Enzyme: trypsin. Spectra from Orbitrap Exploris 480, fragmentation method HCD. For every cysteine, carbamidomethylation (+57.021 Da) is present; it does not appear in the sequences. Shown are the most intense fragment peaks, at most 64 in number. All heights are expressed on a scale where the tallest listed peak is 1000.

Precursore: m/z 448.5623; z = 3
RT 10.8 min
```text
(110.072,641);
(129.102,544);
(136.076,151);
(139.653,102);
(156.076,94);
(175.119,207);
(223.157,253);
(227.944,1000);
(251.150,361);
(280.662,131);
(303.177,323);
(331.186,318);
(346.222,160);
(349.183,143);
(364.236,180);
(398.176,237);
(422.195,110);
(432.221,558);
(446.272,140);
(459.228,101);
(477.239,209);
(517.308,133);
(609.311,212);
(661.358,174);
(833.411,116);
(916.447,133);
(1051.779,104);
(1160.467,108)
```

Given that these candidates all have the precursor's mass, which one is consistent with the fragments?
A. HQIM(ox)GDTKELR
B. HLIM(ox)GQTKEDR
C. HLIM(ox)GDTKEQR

Option C.

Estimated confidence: almost certain, 99%
Fragment assignments:
110.072	immonium H
175.119	y1
223.157	a2
251.150	b2
280.662	y4^2+
303.177	y2
331.186	y5^2+
346.222	b3-H2O
364.236	b3
432.221	y3
661.358	y5
833.411	y7
916.447	y8-CH4SO